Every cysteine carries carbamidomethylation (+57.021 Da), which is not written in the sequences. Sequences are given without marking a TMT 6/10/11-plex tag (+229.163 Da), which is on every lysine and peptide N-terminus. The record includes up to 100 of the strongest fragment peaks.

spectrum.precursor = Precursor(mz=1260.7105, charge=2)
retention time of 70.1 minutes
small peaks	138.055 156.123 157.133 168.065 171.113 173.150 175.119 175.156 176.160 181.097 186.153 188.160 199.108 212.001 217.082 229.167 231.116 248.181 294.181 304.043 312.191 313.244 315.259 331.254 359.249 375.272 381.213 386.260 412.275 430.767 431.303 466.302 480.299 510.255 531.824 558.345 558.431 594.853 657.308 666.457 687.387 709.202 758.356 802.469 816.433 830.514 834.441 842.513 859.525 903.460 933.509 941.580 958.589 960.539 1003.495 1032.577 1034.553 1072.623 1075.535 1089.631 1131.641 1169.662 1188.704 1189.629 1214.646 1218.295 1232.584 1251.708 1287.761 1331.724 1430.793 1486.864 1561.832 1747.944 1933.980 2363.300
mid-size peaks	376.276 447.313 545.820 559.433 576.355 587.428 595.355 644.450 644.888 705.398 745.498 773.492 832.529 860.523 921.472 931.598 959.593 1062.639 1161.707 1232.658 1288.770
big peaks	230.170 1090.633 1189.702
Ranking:
#1 KGESVMVVPTLSEEEAK - 0.99
Modified residues: only the fixed ones; Calculated mass: 2519.4125 Da; Error: -2.4 ppm; Explained intensity: 79%; Species: Mus musculus; Measured neutral mass: 2519.406 Da; Order not shown by the fragments: P9-T10
Annotated peaks: 376.276 y1+, 447.313 y2+, 576.355 y3+, 705.398 y4+, 834.441 y5+, 921.472 y6+, 1034.553 y7+, 1232.658 y9+, 1331.724 y10+, 1430.793 y11+, 1561.832 y12+, 1747.944 y14+, 587.428 b1+, 644.450 b2+, 773.492 b3+, 860.523 b4+, 959.593 b5+, 1090.633 b6+, 1189.702 b7+, 1288.770 b8+, 644.888 b8++, 1486.864 b10+, 359.249 y1-NH3+, 558.345 y3-H2O+, 687.387 y4-H2O+, 816.433 y5-H2O+, 903.460 y6-H2O+, 1214.646 y9-H2O+, 842.513 b4-H2O+, 941.580 b5-H2O+, 1072.623 b6-H2O+, 559.433 a1+, 745.498 a3+, 832.529 a4+, 931.598 a5+, 1062.639 a6+, 1161.707 a7+, 1251.708 precursor-H2O++, 171.113 int. PT-CO, 181.097 int. PT-H2O, 199.108 int. PT, 217.082 int. ES, 231.116 int. VM, 294.181 int. PTL-H2O, 312.191 int. PTL, 657.308 int. PTLSEE, 230.170 whole tag

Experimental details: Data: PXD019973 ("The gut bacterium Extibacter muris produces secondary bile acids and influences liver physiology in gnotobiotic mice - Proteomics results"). Sample species: Mus musculus. Conditions of this sample: material: liver. Enzymatic digestion was performed using trypsin. Which instrument? Q Exactive HF.